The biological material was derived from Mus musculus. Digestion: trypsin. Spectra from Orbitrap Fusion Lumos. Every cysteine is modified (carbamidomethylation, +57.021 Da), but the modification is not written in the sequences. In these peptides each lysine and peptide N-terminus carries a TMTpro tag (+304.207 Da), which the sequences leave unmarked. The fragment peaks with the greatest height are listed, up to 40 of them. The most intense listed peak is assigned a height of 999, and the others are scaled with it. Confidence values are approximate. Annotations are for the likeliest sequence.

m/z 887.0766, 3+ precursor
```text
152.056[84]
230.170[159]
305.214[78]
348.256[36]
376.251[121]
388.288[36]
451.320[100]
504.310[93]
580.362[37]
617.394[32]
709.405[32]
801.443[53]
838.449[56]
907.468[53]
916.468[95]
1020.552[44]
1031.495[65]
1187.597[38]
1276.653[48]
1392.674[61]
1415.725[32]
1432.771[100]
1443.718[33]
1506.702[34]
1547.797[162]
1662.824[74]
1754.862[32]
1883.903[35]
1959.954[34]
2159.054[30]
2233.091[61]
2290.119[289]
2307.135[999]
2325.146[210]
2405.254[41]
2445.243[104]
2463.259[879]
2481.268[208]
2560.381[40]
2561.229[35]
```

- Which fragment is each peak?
  y1+ = 451.320, y2+ = 580.362, y3+ = 709.405, y4+ = 838.449, b1+ = 376.251, b2+ = 504.310, b3+ = 617.394, y5-H3PO4+ = 907.468, y6-H3PO4+ = 1020.552, y9-H3PO4+ = 1432.771, y10-H3PO4+ = 1547.797, y11-H3PO4+ = 1662.824, b5-H3PO4+ = 801.443, b6-H3PO4+ = 916.468, b7-H3PO4+ = 1031.495, b8-H3PO4+ = 1187.597, b10-H3PO4+ = 1443.718, a1+ = 348.256, whole tag = 305.214

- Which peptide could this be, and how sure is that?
  1. AQIS[Phospho]DDDRQQLS[Phospho]EEEK	99%

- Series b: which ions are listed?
  b1, b2 and b3.

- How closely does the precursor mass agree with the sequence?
  From the calculated m/z, 887.0764, an error of +0.3 ppm follows.

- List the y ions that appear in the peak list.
  y1, y2, y3 and y4.